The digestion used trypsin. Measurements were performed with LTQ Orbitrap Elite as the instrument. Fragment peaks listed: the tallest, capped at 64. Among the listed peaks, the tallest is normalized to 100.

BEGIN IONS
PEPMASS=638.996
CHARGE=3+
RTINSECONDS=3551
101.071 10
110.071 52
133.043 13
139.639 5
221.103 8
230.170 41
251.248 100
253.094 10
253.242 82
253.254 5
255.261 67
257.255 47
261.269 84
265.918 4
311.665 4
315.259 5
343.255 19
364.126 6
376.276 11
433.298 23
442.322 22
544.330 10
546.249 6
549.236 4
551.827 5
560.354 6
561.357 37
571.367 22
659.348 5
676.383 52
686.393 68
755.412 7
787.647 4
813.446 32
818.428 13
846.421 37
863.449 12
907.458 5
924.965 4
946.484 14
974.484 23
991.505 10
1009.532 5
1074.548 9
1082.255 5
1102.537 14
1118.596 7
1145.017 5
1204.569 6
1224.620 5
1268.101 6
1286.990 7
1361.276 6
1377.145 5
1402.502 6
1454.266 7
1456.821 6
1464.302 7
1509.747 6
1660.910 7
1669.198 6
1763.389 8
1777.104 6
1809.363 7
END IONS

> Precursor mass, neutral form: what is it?
1913.966 Da, which is the difference m/z − 1.00728 multiplied by 3.

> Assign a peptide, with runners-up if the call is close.
[TMT6plex]-LVEDC[Carbamidomethyl]QQHDQGK[TMT6plex] (prob. 0.99)

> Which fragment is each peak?
- y1, 376.276
- y2, 433.298
- y3, 561.357
- y4, 676.383
- y5, 813.446
- b1, 343.255
- b2, 442.322
- b3, 571.367
- b4, 686.393
- b5, 846.421
- b6, 974.484
- b7, 1102.537
- y3-NH3, 544.330
- a1, 315.259
- a5, 818.428
- a6, 946.484
- a7, 1074.548
- immonium Q, 101.071
- immonium H, 110.071
- immonium C(cam), 133.043
- intact tag, 230.170

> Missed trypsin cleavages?
It has none.

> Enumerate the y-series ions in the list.
y1, y2, y3, y4 and y5.

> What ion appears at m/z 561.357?
Identity of m/z 561.357: y3 - the last 3 residues (QGK), charge 1+.

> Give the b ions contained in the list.
b1, b2, b3, b4, b5, b6 and b7.